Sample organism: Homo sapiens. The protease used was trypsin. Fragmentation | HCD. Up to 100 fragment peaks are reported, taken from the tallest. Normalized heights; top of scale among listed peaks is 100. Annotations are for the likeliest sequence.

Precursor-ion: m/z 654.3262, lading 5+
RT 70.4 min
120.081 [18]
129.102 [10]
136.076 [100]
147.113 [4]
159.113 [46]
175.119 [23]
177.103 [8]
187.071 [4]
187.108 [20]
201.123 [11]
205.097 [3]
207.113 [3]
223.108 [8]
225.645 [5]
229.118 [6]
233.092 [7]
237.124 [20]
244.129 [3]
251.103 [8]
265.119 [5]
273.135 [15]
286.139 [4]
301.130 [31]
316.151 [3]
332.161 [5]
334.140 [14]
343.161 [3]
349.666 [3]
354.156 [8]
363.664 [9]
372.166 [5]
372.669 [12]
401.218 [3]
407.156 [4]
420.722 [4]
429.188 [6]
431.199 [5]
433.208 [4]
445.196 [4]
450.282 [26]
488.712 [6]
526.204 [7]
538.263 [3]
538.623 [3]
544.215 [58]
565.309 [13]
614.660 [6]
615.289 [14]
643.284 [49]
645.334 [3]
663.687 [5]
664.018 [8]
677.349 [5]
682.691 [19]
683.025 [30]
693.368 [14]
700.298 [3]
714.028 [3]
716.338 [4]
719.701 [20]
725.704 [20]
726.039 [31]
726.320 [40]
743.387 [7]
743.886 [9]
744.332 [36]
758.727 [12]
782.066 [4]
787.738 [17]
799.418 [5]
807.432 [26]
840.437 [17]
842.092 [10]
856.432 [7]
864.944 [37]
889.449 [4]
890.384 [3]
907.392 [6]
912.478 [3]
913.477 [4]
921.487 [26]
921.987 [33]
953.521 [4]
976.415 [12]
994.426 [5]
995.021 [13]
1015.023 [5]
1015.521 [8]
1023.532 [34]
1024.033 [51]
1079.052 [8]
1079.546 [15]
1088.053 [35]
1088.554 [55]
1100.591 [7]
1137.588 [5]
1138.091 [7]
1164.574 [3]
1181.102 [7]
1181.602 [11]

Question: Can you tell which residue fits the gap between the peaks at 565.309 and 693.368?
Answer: The match is glutamine (Q): gap 128.059, residue mass 128.059.

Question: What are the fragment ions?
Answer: y1 +R = 175.119, y3 +FK = 450.282, y3²⁺ = 225.645, y4 +D = 565.309, y5 +Q = 693.368, y6 +F = 840.437, y6²⁺ = 420.722, y7 +L = 953.521, y8 +F = 1100.591, y11²⁺ +NRD = 743.387, y12²⁺ +K = 807.432, y12³⁺ = 538.623, y13²⁺ +D = 864.944, y14²⁺ +I = 921.487, y14³⁺ = 614.660, y15²⁺ +F = 995.021, y15³⁺ = 663.687, y16²⁺ +G = 1023.532, y16³⁺ = 682.691, y17²⁺ +E = 1088.053, y17³⁺ = 725.704, y18²⁺ +V = 1137.588, y18³⁺ = 758.727, y19²⁺ +S = 1181.102, y19³⁺ = 787.738, y20³⁺ +Y = 842.092, b2 +HY = 301.130, b3 +A = 372.166, b4 +G = 429.188, b5 +D = 544.215, b6 +V = 643.284, b7 +T = 744.332, b7²⁺ = 372.669, b8 +Y = 907.392, b9 +S = 994.426, y13-NH3²⁺ = 856.432, y14-H2O²⁺ = 912.478, y16-NH3²⁺ = 1015.023, y17-H2O²⁺ = 1079.052, y17-NH3²⁺ = 1079.546, b3-H2O = 354.156, b5-H2O = 526.204, b7-H2O = 726.320, b7-H2O²⁺ = 363.664, b8-H2O²⁺ = 445.196, b9-H2O = 976.415, b9-H2O²⁺ = 488.712, a2 = 273.135, a6 = 615.289, a7 = 716.338, SV-CO internal = 159.113, GF-CO internal = 177.103, EG internal = 187.071, SV internal = 187.108, VT internal = 201.123, GF internal = 205.097, YS-CO internal = 223.108, VE internal = 229.118, YS-H2O internal = 233.092, TY-CO internal = 237.124, DK internal = 244.129, YS internal = 251.103, TY internal = 265.119, VEG internal = 286.139, DVT internal = 316.151, EGF internal = 334.140, AGDV internal = 343.161, YAGD internal = 407.156, VEGF internal = 433.208, imm F = 120.081, imm Y = 136.076, y15³⁺ isotope = 664.018, y16³⁺ isotope = 683.025, y17³⁺ isotope = 726.039, y11²⁺ isotope = 743.886, y14²⁺ isotope = 921.987, y16-NH3²⁺ isotope = 1015.521, y16²⁺ isotope = 1024.033, y17²⁺ isotope = 1088.554, y18²⁺ isotope = 1138.091, y19²⁺ isotope = 1181.602

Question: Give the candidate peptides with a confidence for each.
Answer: HYAGDVTYSVEGFIDKNRDFLFQDFKR [99%]

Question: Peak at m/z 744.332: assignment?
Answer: The m/z 744.332 peak is b7, meaning the first 7 residues (HYAGDVT), charge 1+.

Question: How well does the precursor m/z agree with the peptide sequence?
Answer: With a calculated m/z of 654.3230, the error comes to +4.9 ppm.

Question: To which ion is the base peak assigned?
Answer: m/z 136.076 is assigned as imm Y, that is, the immonium ion of tyrosine.

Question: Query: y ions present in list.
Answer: y1, y3, y4, y5, y6, y7, y8, y11, y12, y13, y14, y15, y16, y17, y18, y19 and y20.